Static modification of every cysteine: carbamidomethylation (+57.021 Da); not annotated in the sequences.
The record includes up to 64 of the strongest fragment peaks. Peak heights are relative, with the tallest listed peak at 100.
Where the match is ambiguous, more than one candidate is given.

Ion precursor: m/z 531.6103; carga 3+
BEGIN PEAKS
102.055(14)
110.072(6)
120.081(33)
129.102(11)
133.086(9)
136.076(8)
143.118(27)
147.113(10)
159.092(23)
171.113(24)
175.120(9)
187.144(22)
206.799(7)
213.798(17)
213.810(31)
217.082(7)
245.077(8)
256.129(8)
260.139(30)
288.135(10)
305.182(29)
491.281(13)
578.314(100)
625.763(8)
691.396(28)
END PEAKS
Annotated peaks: 147.113 = y1+, 305.182 = y3+, 491.281 = y5+, 578.314 = y6+, 691.396 = y7+, 171.113 = b2+, 129.102 = y1-H2O+, 143.118 = a2+, 217.082 = int DE-CO, 245.077 = int DE, 260.139 = int TW-CO, 288.135 = int TW, 102.055 = E immonium, 159.092 = W immonium
Peptide call: VATWVDETLSSVASK
Conf.: 0.90
Alternatives: none
Modifications: none
Molecular formula: C70H113N17O25
Monoisotopic mass: 1591.8094 Da
Error: -0.2 ppm
Matched intensity: 68%
Cleavages seen: 6 of 14
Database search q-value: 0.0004
From protein: E3 ubiquitin-protein ligase UBR5 (Ubr5, Q80TP3)
Taxon: Mus musculus
Precursor neutral mass: 1591.809 Da

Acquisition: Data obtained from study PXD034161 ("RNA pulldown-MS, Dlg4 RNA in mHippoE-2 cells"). The sample comes from Mus musculus. The sample: strain: mHippoE-2; material: hippocampal cell line lysate; extract: RNA pulldown, streptavidin-agarose, biotin elution. Enzyme: trypsin. The mass spectrometer used for acquisition was Q Exactive HF.